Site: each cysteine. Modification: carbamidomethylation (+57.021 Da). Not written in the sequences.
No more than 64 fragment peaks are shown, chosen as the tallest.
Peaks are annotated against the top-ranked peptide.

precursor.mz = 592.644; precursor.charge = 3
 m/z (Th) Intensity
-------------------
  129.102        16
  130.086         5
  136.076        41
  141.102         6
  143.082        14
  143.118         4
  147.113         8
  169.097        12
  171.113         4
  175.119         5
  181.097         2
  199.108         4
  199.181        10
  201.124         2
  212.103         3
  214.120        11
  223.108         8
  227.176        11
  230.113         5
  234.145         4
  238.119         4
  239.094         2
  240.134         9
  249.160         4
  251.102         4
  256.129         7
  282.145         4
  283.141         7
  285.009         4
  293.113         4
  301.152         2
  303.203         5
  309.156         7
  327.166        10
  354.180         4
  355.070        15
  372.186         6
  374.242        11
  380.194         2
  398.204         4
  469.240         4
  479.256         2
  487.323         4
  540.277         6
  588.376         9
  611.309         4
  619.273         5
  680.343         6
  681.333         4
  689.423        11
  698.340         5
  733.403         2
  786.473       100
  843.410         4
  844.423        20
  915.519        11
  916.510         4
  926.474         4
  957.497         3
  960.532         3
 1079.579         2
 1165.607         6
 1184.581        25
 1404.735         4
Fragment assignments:
- y1, 147.113
- y3, 303.203
- y4, 374.242
- y5, 487.323
- y6, 588.376
- y7, 689.423
- y8, 786.473
- y9, 915.519
- y11, 1165.607
- y14, 1404.735
- b2, 143.082
- b3, 214.120
- b5, 372.186
- b6, 469.240
- b7, 540.277
- b8, 611.309
- b9, 698.340
- y1-H2O, 129.102
- y1-NH3, 130.086
- y18-NH3(2+), 844.423
- b5-H2O, 354.180
- b9-H2O, 680.343
- b10-H2O, 843.410
- internal PA-CO, 141.102
- internal PA, 169.097
- internal PT-CO, 171.113
- internal PT-H2O, 181.097
- internal PT, 199.108
- internal AAS-H2O, 212.103
- internal SY-CO, 223.108
- internal AAS, 230.113
- internal ASP-H2O, 238.119
- internal PAA, 240.134
- internal SY, 251.102
- internal ASP, 256.129
- internal YE, 293.113
- internal AAAS, 301.152
- internal AASP, 327.166
- internal PAASYE, 619.273
- imm(Y), 136.076
Putative peptide: AAAASPAASYEPTTIAGVK (high, 95%)
PTMs: none
Formula: C78H126N20O27
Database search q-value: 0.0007
From protein: Cytochrome b-c1 complex subunit 2, mitochondrial (SMACR_07797, A0A8S8ZML6)
Protein positions: 29-47
Organism: Sordaria macrospora
Measured neutral mass: 1774.910 Da
Order not shown by the fragments: A4-S5, G17-V18

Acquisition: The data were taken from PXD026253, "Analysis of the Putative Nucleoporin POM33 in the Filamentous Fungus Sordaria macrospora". The sample comes from Sordaria macrospora. The sample: material: mycelium; medium: biomalt maize medium (BMM), liquid; time: 3 days growth; extract: anti-TagRFP-T pulldown, in-gel tryptic digest. The digest was prepared with trypsin. Spectra from Q Exactive HF. The peak lists were processed by MaxQuant, which moves fragments of known charge to their 1+ m/z.